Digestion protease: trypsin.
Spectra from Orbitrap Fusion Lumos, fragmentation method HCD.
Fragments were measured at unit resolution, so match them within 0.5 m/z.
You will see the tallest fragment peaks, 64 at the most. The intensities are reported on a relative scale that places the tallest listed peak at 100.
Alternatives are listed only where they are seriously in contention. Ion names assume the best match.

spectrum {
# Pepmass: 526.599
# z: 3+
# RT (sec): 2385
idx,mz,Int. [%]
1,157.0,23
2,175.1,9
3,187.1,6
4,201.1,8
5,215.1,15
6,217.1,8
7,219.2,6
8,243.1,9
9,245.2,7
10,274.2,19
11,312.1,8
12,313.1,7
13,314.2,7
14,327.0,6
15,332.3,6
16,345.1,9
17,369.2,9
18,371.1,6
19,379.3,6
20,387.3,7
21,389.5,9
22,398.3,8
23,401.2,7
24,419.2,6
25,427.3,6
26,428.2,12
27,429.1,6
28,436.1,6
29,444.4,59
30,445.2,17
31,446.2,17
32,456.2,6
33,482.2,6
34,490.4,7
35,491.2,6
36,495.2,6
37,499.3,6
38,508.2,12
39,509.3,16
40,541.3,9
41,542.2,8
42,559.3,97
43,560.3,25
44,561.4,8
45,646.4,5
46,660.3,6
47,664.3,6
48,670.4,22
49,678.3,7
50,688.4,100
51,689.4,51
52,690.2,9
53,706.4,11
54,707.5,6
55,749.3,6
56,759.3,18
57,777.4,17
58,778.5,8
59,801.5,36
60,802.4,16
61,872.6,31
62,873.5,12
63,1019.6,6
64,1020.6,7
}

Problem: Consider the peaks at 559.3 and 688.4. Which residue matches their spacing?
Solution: Delta = 129.1; match: glutamate (E) (residue mass 129.0).

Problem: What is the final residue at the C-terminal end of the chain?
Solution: R (arginine).

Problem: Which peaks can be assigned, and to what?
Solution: 175.1: y1 +R, 274.2: y2 +V, 387.3: y3 +I, 444.4: y4 +G, 559.3: y5 +D, 688.4: y6 +E, 801.5: y7 +L, 401.2: y7(2+), 872.6: y8 +A, 345.1: b4, 446.2: b5 +T, 706.4: b7 +LF, 777.4: b8 +A, 389.5: b8(2+), 369.2: y3-18, 427.3: y4-17, 670.4: y6-18, 327.0: b4-18, 428.2: b5-18, 759.3: b8-18, 541.3: b6-18 or y5-18, 445.2: y4+i, 560.3: y5+i, 689.4: y6+i, 707.5: b7+i, 778.5: b8+i, 802.4: y7+i, 873.5: y8+i

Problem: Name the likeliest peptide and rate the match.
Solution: GGDDTLFALEDGIVR
Assignment confidence: 0.99

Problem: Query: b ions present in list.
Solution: b4, b5, b7 and b8.